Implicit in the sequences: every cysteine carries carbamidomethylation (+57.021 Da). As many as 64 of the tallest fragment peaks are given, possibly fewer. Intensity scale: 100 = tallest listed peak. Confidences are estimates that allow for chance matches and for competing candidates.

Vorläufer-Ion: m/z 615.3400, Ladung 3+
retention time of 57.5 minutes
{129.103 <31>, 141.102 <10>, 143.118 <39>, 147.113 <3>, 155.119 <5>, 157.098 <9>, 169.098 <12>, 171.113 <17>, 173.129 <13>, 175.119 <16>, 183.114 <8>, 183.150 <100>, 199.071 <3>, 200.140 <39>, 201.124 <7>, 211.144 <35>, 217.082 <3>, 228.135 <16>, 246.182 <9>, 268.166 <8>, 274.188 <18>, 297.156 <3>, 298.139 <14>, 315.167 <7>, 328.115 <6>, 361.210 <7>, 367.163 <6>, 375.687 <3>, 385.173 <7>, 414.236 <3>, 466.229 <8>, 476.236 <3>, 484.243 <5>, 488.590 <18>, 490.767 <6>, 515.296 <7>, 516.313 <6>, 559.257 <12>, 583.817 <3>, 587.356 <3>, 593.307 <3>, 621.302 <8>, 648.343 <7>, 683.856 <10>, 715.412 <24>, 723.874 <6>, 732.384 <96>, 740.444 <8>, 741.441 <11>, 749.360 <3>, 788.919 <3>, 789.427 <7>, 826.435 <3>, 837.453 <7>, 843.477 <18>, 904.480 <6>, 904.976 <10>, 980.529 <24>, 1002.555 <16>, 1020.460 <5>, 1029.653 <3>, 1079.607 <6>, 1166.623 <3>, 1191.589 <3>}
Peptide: AVPLPAESVHQGAALEVR
Conf.: high
Error: +1.6 ppm
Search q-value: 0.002
Organism: Paracoccus denitrificans
Observed mass: 1842.998 Da
Order taken from the database: A1-V2, G12-A13, L15-E16
Peak annotations:
{129.103 <31> [unknown], 141.102 <10> [unknown], 143.118 <39> [a2+], 147.113 <3> [unknown], 155.119 <5> [unknown], 157.098 <9> [unknown], 169.098 <12> [unknown], 171.113 <17> [b2+], 173.129 <13> [unknown], 175.119 <16> [y1+], 183.114 <8> [unknown], 183.150 <100> [unknown], 199.071 <3> [unknown], 200.140 <39> [unknown], 201.124 <7> [unknown], 211.144 <35> [unknown], 217.082 <3> [unknown], 228.135 <16> [unknown], 246.182 <9> [unknown], 268.166 <8> [b3+], 274.188 <18> [y2+], 297.156 <3> [unknown], 298.139 <14> [PAE internal], 315.167 <7> [unknown], 328.115 <6> [unknown], 361.210 <7> [unknown], 367.163 <6> [unknown], 375.687 <3> [unknown], 385.173 <7> [PAES internal], 414.236 <3> [unknown], 466.229 <8> [unknown], 476.236 <3> [unknown], 484.243 <5> [PAESV internal], 488.590 <18> [unknown], 490.767 <6> [y9++], 515.296 <7> [unknown], 516.313 <6> [y4+], 559.257 <12> [unknown], 583.817 <3> [y11++], 587.356 <3> [y5+], 593.307 <3> [unknown], 621.302 <8> [PAESVH internal], 648.343 <7> [y12++], 683.856 <10> [y13++], 715.412 <24> [y7+], 723.874 <6> [y14-NH3++], 732.384 <96> [y14++], 740.444 <8> [unknown], 741.441 <11> [unknown], 749.360 <3> [unknown], 788.919 <3> [y15++], 789.427 <7> [unknown], 826.435 <3> [y8-NH3+], 837.453 <7> [y16++], 843.477 <18> [y8+], 904.480 <6> [unknown], 904.976 <10> [unknown], 980.529 <24> [y9+], 1002.555 <16> [unknown], 1020.460 <5> [unknown], 1029.653 <3> [unknown], 1079.607 <6> [y10+], 1166.623 <3> [y11+], 1191.589 <3> [unknown]}

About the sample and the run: The sample originates from Paracoccus denitrificans PD1222. Sample details: strain: PD1222; material: cells; time: mid-exponential phase; extract: SDS lysate, tryptic peptides (SP3). enzyme=trypsin. Measured on Q Exactive.